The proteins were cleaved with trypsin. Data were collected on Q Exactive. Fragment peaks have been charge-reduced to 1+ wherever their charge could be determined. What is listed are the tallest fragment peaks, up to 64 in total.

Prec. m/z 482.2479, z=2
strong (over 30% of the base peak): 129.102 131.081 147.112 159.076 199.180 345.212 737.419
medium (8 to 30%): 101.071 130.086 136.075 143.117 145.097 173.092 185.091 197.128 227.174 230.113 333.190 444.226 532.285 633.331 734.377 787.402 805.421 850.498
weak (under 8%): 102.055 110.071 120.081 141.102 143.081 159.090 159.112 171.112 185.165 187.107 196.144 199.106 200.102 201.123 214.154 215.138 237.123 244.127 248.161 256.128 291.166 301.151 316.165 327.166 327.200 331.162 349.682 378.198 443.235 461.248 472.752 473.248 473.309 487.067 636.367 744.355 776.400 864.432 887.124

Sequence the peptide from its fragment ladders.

The precursor sits at m/z 482.2479 with charge 2+, so the neutral mass is 962.481 Da.

The y ladder begins at 19.018 (water plus a proton) and is read from the C-terminus:
y1 147.112: +128.094 = K
y2 333.190: +186.078 = W
y3 461.248: +128.058 = Q
y4 532.285: +71.037 = A
y5 633.331: +101.046 = T
y6 734.377: +101.046 = T
y7 805.421: +71.044 = A
From the end of the y ladder to the whole peptide (MH+): 158.07 = possibly A + S, or G + T

Beginning at a proton (1.007), read the b ions from the N-terminus:
b2 159.076: +158.069 = possibly A + S, or G + T
b3 230.113: +71.037 = A
b4 331.162: +101.049 = T

Putting the steps together: [158.069 Da]ATTAQWK. This is not a full sequence.

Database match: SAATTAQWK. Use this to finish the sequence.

158.069 Da is SA, whose residues add up to 158.069.
Calculated mass 962.482 Da; observed 962.481 Da.

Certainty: 99%
What each peak is:
  147.11 y1 +K
  333.19 y2 +W
  461.25 y3 +Q
  532.29 y4 +A
  633.33 y5 +T
  734.38 y6 +T
  805.42 y7 +A
  159.08 b2 +SA
  230.11 b3 +A
  331.16 b4 +T
  129.10 y1-H2O
  130.09 y1-NH3
  316.17 y2-NH3
  443.24 y3-H2O
  444.23 y3-NH3
  787.40 y7-H2O
  131.08 a2
  143.08 internal AA
  145.10 internal AT-CO
  173.09 internal AT
  200.10 internal AQ
  244.13 internal AAT
  301.15 internal TAQ
  101.07 imm Q
  159.09 imm W